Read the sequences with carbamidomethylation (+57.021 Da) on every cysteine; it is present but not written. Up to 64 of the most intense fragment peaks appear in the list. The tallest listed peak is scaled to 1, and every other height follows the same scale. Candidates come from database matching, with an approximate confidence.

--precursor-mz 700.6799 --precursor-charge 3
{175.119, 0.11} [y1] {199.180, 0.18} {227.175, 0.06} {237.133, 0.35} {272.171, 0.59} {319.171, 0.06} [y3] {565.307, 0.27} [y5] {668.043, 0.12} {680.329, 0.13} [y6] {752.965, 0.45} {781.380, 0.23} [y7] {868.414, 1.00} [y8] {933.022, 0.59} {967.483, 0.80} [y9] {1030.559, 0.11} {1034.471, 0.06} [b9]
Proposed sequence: QIDYVASQEVVSTDFVGSR
Match confidence: probable, 90%
Chemical formula: C91H142N24O33
Calculated mass: 2099.0171 Da
Protein's organism: Pseudomonas putida
Measured neutral mass: 2099.018 Da

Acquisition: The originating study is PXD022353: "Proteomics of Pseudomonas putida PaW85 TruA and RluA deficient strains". Source organism: Pseudomonas putida KT2440. Protease used: trypsin. Analysis was carried out on LTQ Orbitrap XL.